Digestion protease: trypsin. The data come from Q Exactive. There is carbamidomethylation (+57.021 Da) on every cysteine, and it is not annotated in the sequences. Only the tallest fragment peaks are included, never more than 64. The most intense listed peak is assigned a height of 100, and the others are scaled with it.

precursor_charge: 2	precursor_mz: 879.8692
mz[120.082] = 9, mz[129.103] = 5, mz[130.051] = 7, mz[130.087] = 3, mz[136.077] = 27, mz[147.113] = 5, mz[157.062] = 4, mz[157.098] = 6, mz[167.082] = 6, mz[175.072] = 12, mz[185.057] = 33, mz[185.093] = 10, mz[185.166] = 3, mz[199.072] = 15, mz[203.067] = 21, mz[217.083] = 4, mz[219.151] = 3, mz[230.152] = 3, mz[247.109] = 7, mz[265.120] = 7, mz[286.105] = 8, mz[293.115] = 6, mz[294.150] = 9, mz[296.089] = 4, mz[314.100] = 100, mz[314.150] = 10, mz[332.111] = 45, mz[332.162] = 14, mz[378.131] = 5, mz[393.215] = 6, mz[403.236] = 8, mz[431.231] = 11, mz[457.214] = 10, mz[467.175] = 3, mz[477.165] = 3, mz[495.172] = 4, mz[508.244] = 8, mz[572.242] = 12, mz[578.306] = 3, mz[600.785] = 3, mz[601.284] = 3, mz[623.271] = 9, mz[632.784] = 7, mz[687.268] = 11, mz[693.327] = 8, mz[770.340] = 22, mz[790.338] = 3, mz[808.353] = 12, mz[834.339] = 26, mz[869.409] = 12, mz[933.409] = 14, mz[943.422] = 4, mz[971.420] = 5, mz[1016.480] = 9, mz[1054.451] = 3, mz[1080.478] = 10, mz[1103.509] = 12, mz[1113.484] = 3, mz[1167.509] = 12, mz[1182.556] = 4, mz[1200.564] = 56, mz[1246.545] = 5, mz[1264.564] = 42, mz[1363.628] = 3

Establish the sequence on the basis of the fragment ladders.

The precursor appears at m/z 879.8692 with charge 2+; its neutral mass is 1757.724 Da.

y ladder, read from the C-terminal end, beginning with water plus a proton (19.018):
y1 147.113: +128.095 = K
y2 294.150: +147.037 = M(+15.99)
y3 457.214: +163.064 = Y
y4 572.242: +115.028 = D
y5 687.268: +115.026 = D
y6 834.339: +147.071 = F
y7 933.409: +99.070 = V
y8 1080.478: +147.069 = F
y9 1167.509: +87.031 = S
y10 1264.564: +97.055 = P
The whole peptide (MH+) lies 494.17 above the last y ion, matching residues not identified by this step

Series: b; read from: N-terminus; start: a proton (1.007):
b2 203.067: +202.060 = maybe A + M, or D + S; order not shown
b3 332.111: +129.044 = E
b4 495.172: +163.061 = Y

Sequence with mass gaps: [202.060 Da]EYPSFVFDDYM(+15.99)K.

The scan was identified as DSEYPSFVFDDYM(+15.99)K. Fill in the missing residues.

The gap of 202.060 is DS, calculated 202.059.
Peptide mass: 1757.713 Da (calculated).

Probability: 0.99
Fragment assignments: 120.082 = immonium F; 129.103 = y1-H2O; 130.087 = y1-NH3; 136.077 = immonium Y; 147.113 = y1; 157.098 = internal-PS-CO; 167.082 = internal-PS-H2O; 175.072 = a2; 185.057 = b2-H2O; 185.093 = internal-PS; 199.072 = internal-SE-H2O; 203.067 = b2; 217.083 = internal-SE; 230.152 = y2-CH4SO; 265.120 = internal-EY-CO; 293.115 = internal-EY; 294.150 = y2; 314.100 = b3-H2O; 314.150 = internal-PSF-H2O; 332.111 = b3; 332.162 = internal-PSF; 378.131 = internal-FDD; 393.215 = y3-CH4SO; 431.231 = internal-PSFV; 457.214 = y3; 477.165 = b4-H2O; 495.172 = b4; 508.244 = y4-CH4SO; 572.242 = y4; 600.785 = y10-CH4SO^2; 601.284 = y10-CH4SO^2 M+1; 623.271 = y5-CH4SO; 632.784 = y10^2; 687.268 = y5; 693.327 = internal-PSFVFD; 770.340 = y6-CH4SO; 834.339 = y6; 869.409 = y7-CH4SO; 933.409 = y7; 1016.480 = y8-CH4SO; 1054.451 = b9-H2O; 1080.478 = y8; 1103.509 = y9-CH4SO; 1167.509 = y9; 1200.564 = y10-CH4SO; 1246.545 = y10-H2O; 1264.564 = y10; 1363.628 = y11-CH4SO